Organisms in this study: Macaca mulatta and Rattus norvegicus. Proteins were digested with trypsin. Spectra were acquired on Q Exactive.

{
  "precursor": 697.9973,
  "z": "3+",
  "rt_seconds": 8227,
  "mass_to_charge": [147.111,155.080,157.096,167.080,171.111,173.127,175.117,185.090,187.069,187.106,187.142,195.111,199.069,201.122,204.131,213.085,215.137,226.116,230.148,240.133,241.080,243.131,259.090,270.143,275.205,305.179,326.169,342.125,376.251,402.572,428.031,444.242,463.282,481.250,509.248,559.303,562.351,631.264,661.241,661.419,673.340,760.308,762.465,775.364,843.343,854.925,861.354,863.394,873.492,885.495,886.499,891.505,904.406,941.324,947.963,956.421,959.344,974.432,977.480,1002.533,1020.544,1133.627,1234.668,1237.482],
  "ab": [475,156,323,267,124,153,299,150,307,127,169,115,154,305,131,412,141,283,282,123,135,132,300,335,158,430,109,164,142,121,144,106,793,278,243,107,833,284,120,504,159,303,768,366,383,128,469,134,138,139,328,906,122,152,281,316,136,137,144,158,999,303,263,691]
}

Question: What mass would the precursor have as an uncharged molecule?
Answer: Using (m/z − 1.00728) × 3, the mass is 2090.970 Da.

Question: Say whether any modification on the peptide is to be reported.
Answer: Yes, report phosphorylation on S4.

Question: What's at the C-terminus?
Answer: K (lysine).

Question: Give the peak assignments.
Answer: 147.111 y1+, 275.205 y2+, 376.251 y3+, 463.282 y4+, 562.351 y5+, 661.419 y6+, 762.465 y7+, 891.505 y8+, 1020.544 y9+, 1133.627 y10+, 1234.668 y11+, 157.096 b2+, 873.492 y8-H2O+, 1002.533 y9-H2O+, 854.925 y15-H3PO4++, 947.963 y17-H3PO4++, 631.264 b6-H3PO4+, 760.308 b7-H3PO4+, 861.354 b8-H3PO4+, 941.324 b8-H2O+, 974.432 b9-H3PO4+, 173.127 TV-CO internal, 187.069 GE internal, 187.106 VS internal, 187.142 TL-CO internal, 201.122 TV internal, 215.137 TL internal, 230.148 TK internal, 241.080 EE-H2O internal, 243.131 LE internal, 259.090 EE internal

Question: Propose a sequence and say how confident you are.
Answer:
#1 VGES[+79.9663]FEETLEETVVSTKK (prob. 0.99)